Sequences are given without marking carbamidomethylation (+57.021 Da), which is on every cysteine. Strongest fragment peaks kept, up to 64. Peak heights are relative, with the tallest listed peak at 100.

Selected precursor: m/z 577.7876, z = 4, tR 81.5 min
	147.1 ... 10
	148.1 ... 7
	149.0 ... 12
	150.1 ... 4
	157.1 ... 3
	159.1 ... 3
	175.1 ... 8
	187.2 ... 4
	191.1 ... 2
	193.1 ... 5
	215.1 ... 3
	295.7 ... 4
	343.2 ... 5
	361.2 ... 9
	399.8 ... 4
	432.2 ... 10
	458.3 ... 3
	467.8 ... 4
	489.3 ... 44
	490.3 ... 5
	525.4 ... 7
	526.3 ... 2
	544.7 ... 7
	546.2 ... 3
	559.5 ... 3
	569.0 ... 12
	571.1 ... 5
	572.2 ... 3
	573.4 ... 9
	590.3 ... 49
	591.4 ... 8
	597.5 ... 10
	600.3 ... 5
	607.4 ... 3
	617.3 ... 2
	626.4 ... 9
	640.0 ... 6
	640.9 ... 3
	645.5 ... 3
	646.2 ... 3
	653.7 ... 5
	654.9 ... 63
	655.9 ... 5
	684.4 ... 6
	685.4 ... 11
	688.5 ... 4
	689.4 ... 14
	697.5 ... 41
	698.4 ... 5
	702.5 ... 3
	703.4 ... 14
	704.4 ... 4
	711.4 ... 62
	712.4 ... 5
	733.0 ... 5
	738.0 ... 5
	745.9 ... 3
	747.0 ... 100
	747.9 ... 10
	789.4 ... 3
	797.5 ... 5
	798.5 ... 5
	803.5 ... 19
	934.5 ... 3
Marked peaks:
747.0	b13^2+
654.9	b11^2+
711.4	b12^2+
590.3	y6
489.3	y5
803.5	b14^2+
703.4	y7
569.0	b9^2+
685.4	y7-18
432.2	y4
626.4	b10^2+
361.2	y3
591.4	y6 isotope
175.1	y1
684.4	b5
490.3	y5 isotope
798.5	y8-18
797.5	b6
295.7	y6^2+
704.4	y7 isotope
159.1	imm(W)
934.5	b7
458.3	b3
Rank 1: DWRPEIHDSDGLALLTGAGER, 99%
Mods: none | Molecular formula: C99H154N30O34 | Monoisotopic mass: 2307.1244 Da | Error: -1.3 ppm | Neutral mass: 2307.121 Da | Order not fixed by the main ion series: D1-R3, P4-E5, D8-S9, G19-E20

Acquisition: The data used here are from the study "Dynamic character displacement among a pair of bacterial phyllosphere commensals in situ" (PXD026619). The study covers Rhizobium sp. Leaf68 and Sphingomonas sp. Leaf257. The peptides result from digestion with trypsin. Mass spectrometer: Orbitrap Fusion. Fragmentation method: HCD. Fragment masses are of low resolution, good to about 0.5 m/z.